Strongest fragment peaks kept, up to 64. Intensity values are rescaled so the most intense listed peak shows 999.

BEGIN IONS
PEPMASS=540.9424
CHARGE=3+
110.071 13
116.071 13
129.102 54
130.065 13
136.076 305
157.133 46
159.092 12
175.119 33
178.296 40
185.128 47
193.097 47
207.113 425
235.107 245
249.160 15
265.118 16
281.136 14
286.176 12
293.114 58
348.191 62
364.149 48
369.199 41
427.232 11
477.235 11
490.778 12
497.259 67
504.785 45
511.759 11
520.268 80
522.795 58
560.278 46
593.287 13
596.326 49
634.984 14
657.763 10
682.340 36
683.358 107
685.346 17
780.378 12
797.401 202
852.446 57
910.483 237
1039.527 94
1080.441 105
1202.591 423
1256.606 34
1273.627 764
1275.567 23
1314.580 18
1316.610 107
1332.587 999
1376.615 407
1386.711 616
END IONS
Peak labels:
- y(1), 175.119
- y(2), 369.199
- y(3), 497.259
- y(4), 596.326
- y(5), 683.358
- y(6), 797.401
- y(7), 910.483
- y(8), 1039.527
- y(8)++, 520.268
- y(9), 1202.591
- y(10), 1273.627
- y(11), 1386.711
- b(2), 235.107
- b(3), 348.191
- y(6)-NH3, 780.378
- y(8)-NH3++, 511.759
- y(9)-NH3++, 593.287
- y(10)-NH3, 1256.606
- y(11)-NH3++, 685.346
- a(2), 207.113
- IA-CO internal, 157.133
- IA internal, 185.128
- YE-CO internal, 265.118
- YE internal, 293.114
- AYE internal, 364.149
- IAYE internal, 477.235
- immonium H, 110.071
- immonium Y, 136.076
Peptide matches: {"AYIAYELNSVQH(+57.02)R": "90%"}
Calculated monoisotopic mass: 1619.8056 Da
Mass error: -0.1 ppm
Explained intensity: 65%
Bonds covered: 11 of 12
From protein: Acetyl-CoA carboxylase 1 (ACACA, Q13085)
Location: 1157-1169
Taxon: Homo sapiens
Residues the ladder does not order: A1-Y2

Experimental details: Derived from Homo sapiens. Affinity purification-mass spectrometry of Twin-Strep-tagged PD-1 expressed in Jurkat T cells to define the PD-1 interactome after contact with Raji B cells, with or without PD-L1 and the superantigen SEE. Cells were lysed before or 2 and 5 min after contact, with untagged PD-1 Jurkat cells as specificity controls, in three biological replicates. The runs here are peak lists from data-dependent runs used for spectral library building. The sample: strain: Jurkat T cells with Raji B cells; material: cell lysate; extract: Strep-Tactin affinity purification of PD-1 complexes. Protein cleavage by trypsin. Acquired on Orbitrap Fusion Lumos. Where isotope peaks gave a fragment's charge, it was converted to its singly charged m/z.